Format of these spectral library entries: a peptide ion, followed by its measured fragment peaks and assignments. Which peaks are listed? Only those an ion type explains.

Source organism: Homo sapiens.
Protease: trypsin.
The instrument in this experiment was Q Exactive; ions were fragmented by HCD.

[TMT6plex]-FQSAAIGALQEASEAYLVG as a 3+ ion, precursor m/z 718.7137
120.081;90 "immonium F"
136.076;608 "immonium Y"
230.170;431 "tag ion"
242.150;171 "internal AIG"
288.119;102 "internal EAS"
377.239;117 "b1"
488.276;117 "b2-NH3"
505.296;193 "b2"
574.318;139 "b3-H2O"
592.328;288 "b3"
635.372;97 "a4"
663.367;560 "b4"
706.410;98 "a5"
734.404;1000 "b5"
847.491;322 "b6"
904.510;300 "b7"
975.547;383 "b8"
1088.630;171 "b9"
Certainty: high

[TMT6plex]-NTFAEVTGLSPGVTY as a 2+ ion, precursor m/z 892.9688
120.081;99 "immonium F"
136.076;57 "immonium Y"
155.082;640 "internal PG"
157.098;81 "internal GV"
173.129;26 "internal VT-CO"
182.082;90 "y1"
183.077;80 "internal AE-H2O"
183.113;53 "internal VT-H2O"
185.092;58 "internal SP"
201.087;83 "internal AE"
201.124;120 "internal VT"
224.103;45 "internal SPG-H2O"
230.171;465 "tag ion"
242.114;153 "internal SPG"
254.150;342 "internal PGV"
258.146;97 "internal VTG"
283.130;171 "y2"
341.182;57 "internal SPGV"
344.214;146 "b1"
355.198;139 "internal GLSP"
417.267;58 "a2"
445.262;173 "b2"
536.273;178 "y5"
564.335;65 "a3"
574.317;44 "b3-H2O"
592.331;271 "b3"
663.368;351 "b4"
764.417;178 "a5"
792.411;1000 "b5"
992.527;171 "b7"
1031.540;115 "b8-H2O"
1049.550;379 "b8"
1134.641;95 "a9"
1162.633;153 "b9"
1221.669;36 "a10"
1249.669;60 "b10"
Certainty: high

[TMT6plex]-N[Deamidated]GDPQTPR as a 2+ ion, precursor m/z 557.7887
158.092;18 "y1-NH3"
175.119;60 "y1"
226.118;58 "internal PQ"
230.170;131 "tag ion"
255.145;124 "y2-NH3"
272.171;82 "y2"
327.166;86 "internal PQT"
345.197;354 "b1"
356.192;51 "y3-NH3"
402.218;33 "b2"
517.246;627 "b3"
580.320;37 "y5-H2O"
581.302;52 "y5-NH3"
598.331;1000 "y5"
614.299;17 "b4"
714.360;14 "a5"
742.357;43 "b5"
770.378;67 "y7"
825.400;12 "b6-H2O"
Certainty: high

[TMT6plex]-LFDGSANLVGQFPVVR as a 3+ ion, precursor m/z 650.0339
120.081;103 "immonium F"
158.092;34 "y1-NH3"
169.134;153 "internal PV-CO"
175.119;293 "y1"
186.088;268 "internal AN"
197.129;188 "internal PV"
230.170;328 "tag ion"
257.161;133 "y2-NH3"
274.187;67 "y2"
285.155;68 "internal VGQ"
296.197;95 "internal PVV"
315.260;109 "a1"
333.155;30 "internal GQF"
343.255;283 "b1"
344.197;25 "internal FPV"
453.282;209 "y4-NH3"
470.309;325 "y4"
490.323;172 "b2"
600.353;56 "y11 2+"
605.350;509 "b3"
617.379;208 "y5"
662.373;210 "b4"
721.411;154 "a5"
731.394;411 "b5-H2O"
745.436;134 "y6"
749.404;497 "b5"
785.429;71 "y7-NH3"
792.448;133 "a6"
802.458;1000 "y7"
820.443;456 "b6"
901.525;417 "y8"
906.488;112 "a7"
916.472;26 "b7-H2O"
934.485;939 "b7"
1019.572;41 "a8"
1047.571;81 "b8"
Certainty: high

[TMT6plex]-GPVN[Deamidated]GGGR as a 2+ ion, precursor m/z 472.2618
158.092;230 "y1-NH3"
175.119;401 "y1"
215.114;112 "y2-NH3"
230.170;489 "tag ion"
232.140;23 "y2"
259.197;47 "a1"
272.135;44 "y3-NH3"
287.192;172 "b1"
289.162;27 "y3"
312.156;36 "internal PVN[Deamidated]"
329.156;83 "y4-NH3"
346.183;1000 "y4"
444.183;35 "y5-NH3"
455.319;138 "a3"
461.210;28 "y5"
463.256;25 "precursor-H2O 2+"
483.315;130 "b3"
598.340;547 "b4"
655.360;87 "b5"
657.333;121 "y7"
684.387;41 "a6"
712.382;70 "b6"
Certainty: high